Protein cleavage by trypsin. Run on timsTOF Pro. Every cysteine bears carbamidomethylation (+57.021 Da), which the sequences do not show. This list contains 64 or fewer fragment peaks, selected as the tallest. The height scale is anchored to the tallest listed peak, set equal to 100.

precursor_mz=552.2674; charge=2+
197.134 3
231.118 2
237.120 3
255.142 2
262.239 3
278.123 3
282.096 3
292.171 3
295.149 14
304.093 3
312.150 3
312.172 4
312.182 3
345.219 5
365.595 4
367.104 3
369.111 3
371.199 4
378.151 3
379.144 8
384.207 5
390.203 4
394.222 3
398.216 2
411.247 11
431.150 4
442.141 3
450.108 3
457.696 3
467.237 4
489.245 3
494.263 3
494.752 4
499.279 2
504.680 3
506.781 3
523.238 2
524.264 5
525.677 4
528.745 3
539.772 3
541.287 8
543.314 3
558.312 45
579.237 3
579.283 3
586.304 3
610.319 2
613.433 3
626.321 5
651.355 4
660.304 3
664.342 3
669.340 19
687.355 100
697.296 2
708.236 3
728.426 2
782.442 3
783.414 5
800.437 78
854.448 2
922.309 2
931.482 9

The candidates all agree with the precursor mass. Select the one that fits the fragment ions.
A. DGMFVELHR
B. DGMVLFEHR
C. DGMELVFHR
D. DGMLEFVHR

Best fit: D
b and y ions with a match: 5 for A, 5 for B, 6 for C and 8 for D.

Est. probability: 99%
What each peak is: {"687.355": "y5", "800.437": "y6", "558.312": "y4", "669.340": "y5-H2O", "295.149": "y2-NH3", "411.247": "y3", "931.482": "y7", "541.287": "y4-NH3", "783.414": "y6-NH3", "390.203": "int(LEF)", "494.752": "y8^2", "782.442": "y6-H2O", "312.182": "y2", "394.222": "y3-NH3", "304.093": "b3"}